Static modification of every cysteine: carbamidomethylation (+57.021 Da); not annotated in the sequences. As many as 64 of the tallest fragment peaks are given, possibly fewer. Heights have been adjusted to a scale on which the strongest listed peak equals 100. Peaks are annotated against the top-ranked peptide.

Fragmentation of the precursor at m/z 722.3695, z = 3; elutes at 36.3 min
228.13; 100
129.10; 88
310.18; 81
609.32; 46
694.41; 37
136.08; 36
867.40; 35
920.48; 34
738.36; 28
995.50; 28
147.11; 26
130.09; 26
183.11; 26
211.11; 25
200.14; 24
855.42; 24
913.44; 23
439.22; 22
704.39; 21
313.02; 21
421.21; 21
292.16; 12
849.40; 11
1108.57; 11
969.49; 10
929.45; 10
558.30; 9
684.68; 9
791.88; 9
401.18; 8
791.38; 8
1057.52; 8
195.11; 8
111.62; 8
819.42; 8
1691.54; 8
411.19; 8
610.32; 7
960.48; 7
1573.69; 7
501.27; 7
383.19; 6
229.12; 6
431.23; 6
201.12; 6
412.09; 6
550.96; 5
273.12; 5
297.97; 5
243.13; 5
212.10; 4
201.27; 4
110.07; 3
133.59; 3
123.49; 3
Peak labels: 129.10 [y1-H2O] | 130.09 [y1-NH3] | 136.08 [immonium Y] | 147.11 [y1] | 211.11 [y3-H2O²⁺] | 243.13 [int. IE] | 292.16 [y2-H2O] | 310.18 [y2] | 421.21 [y3-H2O] | 439.22 [y3] | 609.32 [y5] | 610.32 [y10-NH3²⁺] | 684.68 [y17³⁺] | 738.36 [y6] | 791.38 [y13²⁺] | 791.88 [y13²⁺+i] | 849.40 [y7-H2O] | 855.42 [y14²⁺] | 867.40 [y7] | 995.50 [y8] | 1108.57 [y9]
Possible peptides:
* [+42.0106]-AWVGKSEEQLKEEGIEYK 0.90
Elemental formula: C97H149N23O33 | Monoisotopic mass: 2164.0688 Da | Precursor mass error: +8.2 ppm | Matched intensity: 55% | Source protein: Dihydrolipoyl dehydrogenase, mitochondrial (DLD, P09622) | Protein's organism: Homo sapiens | Observed mass: 2164.087 Da

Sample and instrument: The sample was taken from Homo sapiens. For these spectra the fragmentation method was HCD.